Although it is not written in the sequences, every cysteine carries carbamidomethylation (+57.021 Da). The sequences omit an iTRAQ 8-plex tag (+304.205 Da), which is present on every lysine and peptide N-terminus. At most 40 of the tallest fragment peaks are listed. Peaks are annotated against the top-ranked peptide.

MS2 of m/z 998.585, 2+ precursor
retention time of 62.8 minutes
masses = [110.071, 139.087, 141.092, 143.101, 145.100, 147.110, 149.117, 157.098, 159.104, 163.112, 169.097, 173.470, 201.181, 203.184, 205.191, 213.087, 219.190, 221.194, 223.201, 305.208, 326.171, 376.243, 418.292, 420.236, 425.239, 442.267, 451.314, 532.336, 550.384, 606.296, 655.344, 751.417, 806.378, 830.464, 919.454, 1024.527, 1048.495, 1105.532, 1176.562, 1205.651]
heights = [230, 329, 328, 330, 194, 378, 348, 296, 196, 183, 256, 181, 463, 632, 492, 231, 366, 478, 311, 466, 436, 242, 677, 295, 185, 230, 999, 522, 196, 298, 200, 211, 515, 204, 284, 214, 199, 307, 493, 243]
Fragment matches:
mz,ion
451.314,y1
418.292,b1
532.336,b2
1205.651,b8
830.464,b5
550.384,y2
Candidate: INPNSLFDIQVK (99%)
PTMs: only the fixed ones; Monoisotopic mass: 1995.1614 Da; Matched intensity: 21%; Bonds covered: 6 of 11; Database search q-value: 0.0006; Observed mass: 1995.155 Da; Specificity: one end was not made by the enzyme

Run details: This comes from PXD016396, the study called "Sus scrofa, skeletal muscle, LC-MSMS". The sample originates from Sus scrofa domesticus. Experimental condition: run type: fraction series; strain: Duroc x Landrace x Large White crossbred; material: longissimus dorsi skeletal muscle; multiplexed diets: control (1.31% lysine), lysine deficiency (0.83% lysine), lysine rescue, pooled reference; fraction: 8. The sample was digested using trypsin. Instrument: Orbitrap Fusion (fragmentation by HCD).